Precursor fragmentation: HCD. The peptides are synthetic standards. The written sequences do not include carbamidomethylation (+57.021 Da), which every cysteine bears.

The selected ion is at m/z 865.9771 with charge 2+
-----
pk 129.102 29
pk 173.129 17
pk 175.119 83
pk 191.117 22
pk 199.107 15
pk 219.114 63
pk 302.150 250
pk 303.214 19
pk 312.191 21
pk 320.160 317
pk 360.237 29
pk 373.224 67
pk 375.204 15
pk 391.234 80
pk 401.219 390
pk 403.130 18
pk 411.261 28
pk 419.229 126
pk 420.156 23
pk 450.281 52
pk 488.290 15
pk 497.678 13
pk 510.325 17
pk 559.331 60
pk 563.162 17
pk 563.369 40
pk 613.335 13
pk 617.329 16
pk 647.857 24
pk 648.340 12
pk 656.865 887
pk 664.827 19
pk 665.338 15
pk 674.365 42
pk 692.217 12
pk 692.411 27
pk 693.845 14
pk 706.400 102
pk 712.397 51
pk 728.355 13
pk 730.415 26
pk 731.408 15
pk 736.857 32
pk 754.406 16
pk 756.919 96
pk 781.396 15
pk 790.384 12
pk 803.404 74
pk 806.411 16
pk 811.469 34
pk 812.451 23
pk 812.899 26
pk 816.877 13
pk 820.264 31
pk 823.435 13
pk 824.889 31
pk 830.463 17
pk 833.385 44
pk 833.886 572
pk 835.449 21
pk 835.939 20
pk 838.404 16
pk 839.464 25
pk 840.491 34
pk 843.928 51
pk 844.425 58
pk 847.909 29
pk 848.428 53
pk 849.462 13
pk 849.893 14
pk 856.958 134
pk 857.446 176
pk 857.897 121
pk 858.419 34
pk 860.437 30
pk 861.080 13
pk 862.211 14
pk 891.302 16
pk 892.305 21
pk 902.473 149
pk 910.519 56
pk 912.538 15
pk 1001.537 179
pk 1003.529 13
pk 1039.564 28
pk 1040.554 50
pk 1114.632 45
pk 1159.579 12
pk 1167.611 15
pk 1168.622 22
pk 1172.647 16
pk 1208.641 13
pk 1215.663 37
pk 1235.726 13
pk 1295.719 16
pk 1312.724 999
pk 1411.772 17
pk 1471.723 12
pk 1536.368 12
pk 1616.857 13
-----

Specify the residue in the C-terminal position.
Arginine, i.e. R.

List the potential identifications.
AFTVPTIVVEDAQGKR
Conf.: 0.99

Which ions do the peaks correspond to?
175.12 y1, 191.12 a2, 199.11 int(PT), 219.11 b2, 302.15 b3-H2O, 303.21 y2, 312.19 int(PTI), 320.16 b3, 360.24 y3, 391.23 a4, 401.22 b4-H2O, 411.26 int(VPTI), 419.23 b4, 488.29 y4, 510.33 int(PTIVV), 559.33 y5, 617.33 b6, 647.86 y12-H2O^2, 656.87 y12^2, 674.37 y6, 706.40 y13^2, 712.40 b7-H2O, 730.42 b7, 756.92 y14^2, 803.40 y7, 811.47 b8-H2O, 830.46 y15^2, 856.96 parent-H2O^2, 902.47 y8, 1001.54 y9, 1114.63 y10, 1215.66 y11, 1312.72 y12, 1411.77 y13

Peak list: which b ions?
b2, b3, b4, b6 and b7.

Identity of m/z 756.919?
m/z 756.919 is identified as y14^2, representing the last 14 residues (TVPTIVVEDAQGKR), charge 2+.